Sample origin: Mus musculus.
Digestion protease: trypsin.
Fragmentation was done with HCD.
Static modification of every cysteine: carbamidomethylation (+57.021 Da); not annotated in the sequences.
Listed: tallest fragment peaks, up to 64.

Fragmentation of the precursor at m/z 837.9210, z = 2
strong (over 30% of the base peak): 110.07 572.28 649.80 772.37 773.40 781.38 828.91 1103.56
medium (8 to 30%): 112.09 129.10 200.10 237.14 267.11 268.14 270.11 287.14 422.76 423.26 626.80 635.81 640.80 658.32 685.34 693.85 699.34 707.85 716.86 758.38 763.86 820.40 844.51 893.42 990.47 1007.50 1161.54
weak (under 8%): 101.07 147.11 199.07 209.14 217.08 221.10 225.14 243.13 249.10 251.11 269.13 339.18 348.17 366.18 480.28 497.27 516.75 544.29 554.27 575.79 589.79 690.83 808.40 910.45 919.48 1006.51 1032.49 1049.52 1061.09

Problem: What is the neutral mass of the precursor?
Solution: 1673.827 Da, from (m/z − 1.00728) × 2.

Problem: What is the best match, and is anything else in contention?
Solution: ESAQRPSHREHVEL - 99%

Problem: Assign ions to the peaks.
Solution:
497.27,y4
919.48,y7
1006.51,y8
1103.56,y9
773.40,y13(2+)
217.08,b2
572.28,b5
893.42,b8
1049.52,b9
589.79,b10(2+)
658.32,b11(2+)
707.85,b12(2+)
772.37,b13(2+)
243.13,y2-H2O
199.07,b2-H2O
270.11,b3-H2O
554.27,b5-H2O
1032.49,b9-NH3
516.75,b9-NH3(2+)
1161.54,b10-NH3
649.80,b11-NH3(2+)
699.34,b12-NH3(2+)
763.86,b13-NH3(2+)
544.29,a5
828.91,prec-H2O(2+)
200.10,AQ internal
209.14,HV-CO internal
237.14,HV internal
249.10,EH-H2O internal
267.11,EH internal
269.13,SAQ-H2O internal
287.14,SAQ internal
348.17,EHV-H2O internal
366.18,EHV internal
101.07,Imm-Q
110.07,Imm-H
112.09,Imm-R-NH3

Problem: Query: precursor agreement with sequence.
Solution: Calculated m/z: 837.9190; error: +2.4 ppm.

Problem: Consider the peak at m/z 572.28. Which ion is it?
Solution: Ion b5 is the peak at m/z 572.28: the first 5 residues (ESAQR), charge 1+.